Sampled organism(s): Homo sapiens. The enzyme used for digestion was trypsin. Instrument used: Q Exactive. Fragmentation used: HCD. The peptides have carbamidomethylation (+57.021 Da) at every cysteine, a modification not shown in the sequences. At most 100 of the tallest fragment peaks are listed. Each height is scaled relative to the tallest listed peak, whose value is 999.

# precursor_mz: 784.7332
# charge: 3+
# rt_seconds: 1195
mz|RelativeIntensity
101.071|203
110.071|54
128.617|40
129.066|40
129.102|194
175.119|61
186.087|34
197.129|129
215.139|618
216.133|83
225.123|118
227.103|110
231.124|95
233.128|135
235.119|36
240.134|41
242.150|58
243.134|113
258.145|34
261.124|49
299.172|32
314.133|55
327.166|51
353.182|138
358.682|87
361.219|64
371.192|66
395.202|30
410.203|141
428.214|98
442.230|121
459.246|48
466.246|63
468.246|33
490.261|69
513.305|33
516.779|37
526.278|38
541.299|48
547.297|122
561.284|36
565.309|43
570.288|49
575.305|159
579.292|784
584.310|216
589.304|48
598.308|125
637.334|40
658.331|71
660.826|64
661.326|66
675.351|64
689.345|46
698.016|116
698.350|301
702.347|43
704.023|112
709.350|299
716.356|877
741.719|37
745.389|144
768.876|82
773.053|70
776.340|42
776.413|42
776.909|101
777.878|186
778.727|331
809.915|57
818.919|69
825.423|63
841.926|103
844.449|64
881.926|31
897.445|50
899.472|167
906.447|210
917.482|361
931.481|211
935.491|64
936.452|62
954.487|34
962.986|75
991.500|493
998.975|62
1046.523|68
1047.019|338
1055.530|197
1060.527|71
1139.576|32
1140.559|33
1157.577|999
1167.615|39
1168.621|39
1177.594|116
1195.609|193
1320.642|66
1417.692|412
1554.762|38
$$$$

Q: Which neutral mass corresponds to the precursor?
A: Multiplying (m/z − 1.00728) by 3 gives a neutral mass of 2351.178 Da.

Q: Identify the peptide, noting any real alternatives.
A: EIQGIEKHPYPESKPEEVSR - 99%

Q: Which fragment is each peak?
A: 101.071 is imm(Q), 110.071 is imm(H), 175.119 is y1, 186.087 is internal QG, 215.139 is a2, 216.133 is internal SK, 225.123 is b2-H2O, 227.103 is internal PE, 233.128 is internal PY-CO, 235.119 is internal HP, 240.134 is internal EK-H2O, 242.150 is internal IQ, 243.134 is b2, 258.145 is internal EK, 261.124 is internal PY, 299.172 is internal IQG, 314.133 is internal PES, 353.182 is b3-H2O, 358.682 is y6(2+), 361.219 is y3, 371.192 is b3, 395.202 is internal EKH, 410.203 is b4-H2O, 428.214 is b4, 442.230 is internal PESK, 459.246 is b8-H2O(2+), 466.246 is y8(2+), 468.246 is b8(2+), 490.261 is y4, 513.305 is a5, 516.779 is b9(2+), 526.278 is internal KHPY, 541.299 is b5, 570.288 is y10-H2O(2+), 579.292 is y10(2+), 589.304 is b10-H2O(2+), 598.308 is b10(2+), 660.826 is y11(2+), 661.326 is y11(2+)+i, 698.350 is y6-H2O, 702.347 is b12-H2O(2+), 704.023 is y18(3+), 709.350 is y12(2+), 716.356 is y6, 741.719 is y19(3+), 768.876 is y13-H2O(2+), 777.878 is y13(2+), 778.727 is p-H2O(3+), 809.915 is b14-H2O(2+), 818.919 is b14(2+), 841.926 is y14(2+), 844.449 is y7, 897.445 is y15-H2O(2+), 906.447 is y15(2+), 917.482 is b8-H2O, 931.481 is y8, 935.491 is b8, 962.986 is y16(2+), 991.500 is y17(2+), 1046.523 is y18-H2O(2+), 1047.019 is y18-NH3(2+), 1055.530 is y18(2+), 1060.527 is y9, 1139.576 is y10-H2O, 1140.559 is y10-NH3, 1157.577 is y10, 1167.615 is a10, 1168.621 is a10+i, 1177.594 is b10-H2O, 1195.609 is b10, 1320.642 is y11, 1417.692 is y12, 1554.762 is y13